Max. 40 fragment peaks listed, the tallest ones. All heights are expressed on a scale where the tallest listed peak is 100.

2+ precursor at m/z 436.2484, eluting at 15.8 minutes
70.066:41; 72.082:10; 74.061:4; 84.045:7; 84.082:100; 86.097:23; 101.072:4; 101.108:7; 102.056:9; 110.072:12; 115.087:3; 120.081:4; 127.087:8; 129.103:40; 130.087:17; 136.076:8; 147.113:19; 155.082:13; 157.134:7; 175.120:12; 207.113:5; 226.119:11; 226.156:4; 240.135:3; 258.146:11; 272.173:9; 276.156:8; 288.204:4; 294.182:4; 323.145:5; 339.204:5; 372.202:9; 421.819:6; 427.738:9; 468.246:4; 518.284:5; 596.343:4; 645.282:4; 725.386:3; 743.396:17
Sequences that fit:
  KQLPEEK	50%
  PQELKEK	15%
More than one sequence is compatible with the scan.
Measured neutral mass: 870.482 Da
Matched peaks for the leading candidate:
70.066:41 <imm. P>; 72.082:10 <?>; 74.061:4 <?>; 84.045:7 <imm. E-H2O>; 84.082:100 <imm. K-NH3>; 86.097:23 <imm. L/I>; 101.072:4 <imm. Q>; 101.108:7 <a1>; 102.056:9 <imm. E>; 110.072:12 <?>; 115.087:3 <?>; 120.081:4 <?>; 127.087:8 <?>; 129.103:40 <y1-H2O>; 130.087:17 <y1-NH3>; 136.076:8 <?>; 147.113:19 <y1>; 155.082:13 <?>; 157.134:7 <?>; 175.120:12 <?>; 207.113:5 <?>; 226.119:11 <?>; 226.156:4 <?>; 240.135:3 <b2-NH3>; 258.146:11 <y2-H2O>; 272.173:9 <?>; 276.156:8 <y2>; 288.204:4 <?>; 294.182:4 <?>; 323.145:5 <?>; 339.204:5 <int(QLP)>; 372.202:9 <y6(2+)>; 421.819:6 <?>; 427.738:9 <parent-NH3(2+)>; 468.246:4 <int(QLPE)>; 518.284:5 <?>; 596.343:4 <b5>; 645.282:4 <?>; 725.386:3 <b6>; 743.396:17 <y6>

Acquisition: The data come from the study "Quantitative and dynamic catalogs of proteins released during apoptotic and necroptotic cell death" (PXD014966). Organism: Homo sapiens. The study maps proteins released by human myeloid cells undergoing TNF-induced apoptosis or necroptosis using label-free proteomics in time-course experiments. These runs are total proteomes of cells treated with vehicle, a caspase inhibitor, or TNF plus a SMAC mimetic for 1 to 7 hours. The peptides result from digestion with trypsin. Note that fragmentation was by HCD.